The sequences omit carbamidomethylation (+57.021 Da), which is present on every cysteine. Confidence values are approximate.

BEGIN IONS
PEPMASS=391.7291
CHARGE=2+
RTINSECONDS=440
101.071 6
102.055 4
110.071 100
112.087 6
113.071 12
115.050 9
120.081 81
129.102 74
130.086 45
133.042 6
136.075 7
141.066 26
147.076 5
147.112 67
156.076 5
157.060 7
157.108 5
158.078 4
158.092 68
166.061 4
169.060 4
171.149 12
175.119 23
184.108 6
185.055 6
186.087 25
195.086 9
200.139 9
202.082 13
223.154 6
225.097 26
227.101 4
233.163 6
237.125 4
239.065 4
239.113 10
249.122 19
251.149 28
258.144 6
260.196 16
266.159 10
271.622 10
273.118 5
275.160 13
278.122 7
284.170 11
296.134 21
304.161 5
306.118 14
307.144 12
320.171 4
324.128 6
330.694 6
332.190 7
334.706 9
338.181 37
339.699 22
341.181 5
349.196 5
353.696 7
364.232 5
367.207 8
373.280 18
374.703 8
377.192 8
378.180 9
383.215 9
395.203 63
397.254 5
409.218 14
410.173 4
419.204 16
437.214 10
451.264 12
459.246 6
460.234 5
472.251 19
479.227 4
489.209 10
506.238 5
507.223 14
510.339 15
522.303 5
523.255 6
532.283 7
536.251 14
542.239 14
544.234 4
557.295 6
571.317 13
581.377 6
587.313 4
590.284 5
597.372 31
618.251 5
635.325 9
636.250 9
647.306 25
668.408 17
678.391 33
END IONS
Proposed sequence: NASHLLK
ID confidence: 99%
Alternative assignments: none found
PTMs: none; Elemental formula: C34H59N11O10; Precursor error: -1.3 ppm; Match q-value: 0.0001; Neutral mass: 781.444 Da
Labelled peaks: immonium H at 110.071, y1-H2O at 129.102, y1-NH3 at 130.086, y1 at 147.112, a2 at 158.092, b2-NH3 at 169.060, b2 at 186.087, y2 at 260.196, b3 at 273.118, internal ASH-H2O at 278.122, internal ASH at 296.134, internal SHL-H2O at 320.171, y6^2 at 334.706, internal SHL at 338.181, internal HLL at 364.232, y3 at 373.280, precursor-NH3^2 at 383.215, internal ASHL at 409.218, b4 at 410.173, internal SHLL at 451.264, b5-NH3 at 506.238, y4 at 510.339, b5 at 523.255, y5 at 597.372, y6 at 668.408

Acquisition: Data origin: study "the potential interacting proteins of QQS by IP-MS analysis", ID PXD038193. Source organism: Arabidopsis thaliana. Anthers at flower stages 12-15 were collected; proteins were immunoprecipitated via the FLAG or GFP tag and analysed by LC-MS/MS on an LTQ instrument. The sample was digested using trypsin. Measured on LTQ (HCD).